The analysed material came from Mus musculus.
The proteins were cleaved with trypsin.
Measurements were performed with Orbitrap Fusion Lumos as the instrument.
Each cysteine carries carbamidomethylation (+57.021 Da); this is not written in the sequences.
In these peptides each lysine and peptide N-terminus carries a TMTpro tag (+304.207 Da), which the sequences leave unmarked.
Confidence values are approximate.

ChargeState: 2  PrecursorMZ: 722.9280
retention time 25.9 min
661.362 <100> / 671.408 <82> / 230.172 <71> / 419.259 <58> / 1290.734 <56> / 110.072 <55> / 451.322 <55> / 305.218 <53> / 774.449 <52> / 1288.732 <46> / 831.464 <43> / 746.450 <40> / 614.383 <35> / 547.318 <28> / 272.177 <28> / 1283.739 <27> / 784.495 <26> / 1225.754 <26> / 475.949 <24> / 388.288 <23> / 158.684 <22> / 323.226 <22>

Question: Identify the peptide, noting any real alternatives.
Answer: NQNIGYK (0.99)

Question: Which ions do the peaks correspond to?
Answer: 305.218 [cleaved tag]; 419.259 [b1]; 451.322 [y1]; 547.318 [b2]; 614.383 [y2]; 661.362 [b3]; 671.408 [y3]; 746.450 [a4]; 774.449 [b4]; 784.495 [y4]; 831.464 [b5]

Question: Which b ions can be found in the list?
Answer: b1, b2, b3, b4 and b5.

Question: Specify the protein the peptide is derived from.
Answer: Small conductance calcium-activated potassium channel protein 2 (Kcnn2, P58390), residues 374 to 380; the same sequence is also encoded elsewhere (other genes: 2).